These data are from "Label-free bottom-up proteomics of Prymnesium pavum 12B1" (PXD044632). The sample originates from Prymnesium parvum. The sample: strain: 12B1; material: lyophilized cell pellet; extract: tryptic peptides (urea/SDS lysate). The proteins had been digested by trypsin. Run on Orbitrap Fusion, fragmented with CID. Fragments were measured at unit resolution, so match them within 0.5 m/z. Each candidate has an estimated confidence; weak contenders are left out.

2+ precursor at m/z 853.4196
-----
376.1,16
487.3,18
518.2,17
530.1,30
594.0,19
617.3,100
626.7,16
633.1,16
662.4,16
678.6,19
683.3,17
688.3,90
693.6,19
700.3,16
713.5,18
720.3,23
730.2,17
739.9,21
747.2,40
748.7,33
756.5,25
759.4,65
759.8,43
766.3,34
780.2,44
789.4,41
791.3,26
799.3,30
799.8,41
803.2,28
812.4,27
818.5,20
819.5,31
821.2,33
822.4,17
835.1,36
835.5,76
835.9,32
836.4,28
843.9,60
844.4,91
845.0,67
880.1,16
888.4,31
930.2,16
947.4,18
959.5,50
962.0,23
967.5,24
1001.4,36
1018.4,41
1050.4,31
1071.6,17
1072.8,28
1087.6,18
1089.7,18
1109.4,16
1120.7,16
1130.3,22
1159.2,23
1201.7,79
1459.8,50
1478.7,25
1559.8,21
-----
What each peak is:
617.3 → y6
844.4 → prec-H2O++
688.3 → y7
1201.7 → y12
759.4 → y8
959.5 → y10
1459.8 → y14
1018.4 → b9
747.2 → b6
1001.4 → b9-NH3
1559.8 → b15
947.4 → b8
487.3 → b4-H2O
1087.6 → y11
730.2 → b6-NH3
376.1 → b3
Peptide: VM(+15.99)EENQSLAASQLAAK
Confidence: very strong, 99%
Alternative assignments: -
Formula: C70H120N20O27S | Theoretical neutral mass: 1704.8353 Da | Mass error: -6.2 ppm | Cleavages seen: 9 of 15 | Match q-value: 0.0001 | From protein: RIB43A-like with coiled-coils protein 2 (AB1Y20_023258, A0AB34JCN4) | Residues: 349-364 | Taxon: Prymnesium parvum